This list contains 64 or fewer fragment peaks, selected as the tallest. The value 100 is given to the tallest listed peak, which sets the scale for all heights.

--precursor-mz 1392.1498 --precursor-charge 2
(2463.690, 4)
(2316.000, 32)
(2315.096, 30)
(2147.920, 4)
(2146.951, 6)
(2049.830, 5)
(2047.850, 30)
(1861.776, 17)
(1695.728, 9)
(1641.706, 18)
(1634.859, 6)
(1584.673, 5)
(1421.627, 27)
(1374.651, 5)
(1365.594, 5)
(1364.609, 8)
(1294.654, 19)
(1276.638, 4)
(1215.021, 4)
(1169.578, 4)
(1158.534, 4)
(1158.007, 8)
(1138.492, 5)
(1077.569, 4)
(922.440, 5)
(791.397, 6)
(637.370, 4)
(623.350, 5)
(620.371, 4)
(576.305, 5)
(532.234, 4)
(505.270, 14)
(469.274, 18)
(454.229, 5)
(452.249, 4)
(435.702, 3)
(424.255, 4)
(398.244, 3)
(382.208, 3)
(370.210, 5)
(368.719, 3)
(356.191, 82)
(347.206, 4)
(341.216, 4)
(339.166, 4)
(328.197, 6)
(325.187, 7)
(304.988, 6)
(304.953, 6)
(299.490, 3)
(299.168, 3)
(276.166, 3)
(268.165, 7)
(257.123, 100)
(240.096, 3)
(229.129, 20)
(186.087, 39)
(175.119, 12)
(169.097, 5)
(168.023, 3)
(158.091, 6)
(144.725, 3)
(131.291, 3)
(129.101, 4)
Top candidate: NAAVLPAVGEGYGYGPESEMSQASAATR
Probability: 0.99
Modified residues: none | Formula: C118H183N33O43S | Precursor mass error: -0.6 ppm | Explained intensity: 69% | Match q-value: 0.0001 | Residues whose order the peaks leave open: N1-A2, P6-A7, G9-E10, G11-Y12, P16-E19, S21-Q22, S24-A25
Fragment ions: {"a2": 158.091, "PA internal": 169.097, "y1": 175.119, "b2": 186.087, "a3": 229.129, "b3-NH3": 240.096, "b3": 257.123, "PAV internal": 268.165, "y2": 276.166, "PAVG internal": 325.187, "a4": 328.197, "b4-NH3": 339.166, "y3": 347.206, "b4": 356.191, "b5-NH3": 452.249, "PAVGE internal": 454.229, "b5": 469.274, "y5": 505.270, "y6": 576.305, "b7": 637.370, "y8": 791.397, "y9": 922.440, "y23²⁺": 1158.007, "y13": 1364.609, "y14": 1421.627, "y15": 1584.673, "y16": 1641.706, "y18": 1861.776, "y20": 2047.850, "y21": 2146.951}

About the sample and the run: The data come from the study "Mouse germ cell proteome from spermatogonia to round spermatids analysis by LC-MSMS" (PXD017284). The sample material stems from Mus musculus. Proteins were digested with trypsin. Run on Q Exactive HF, fragmented with HCD.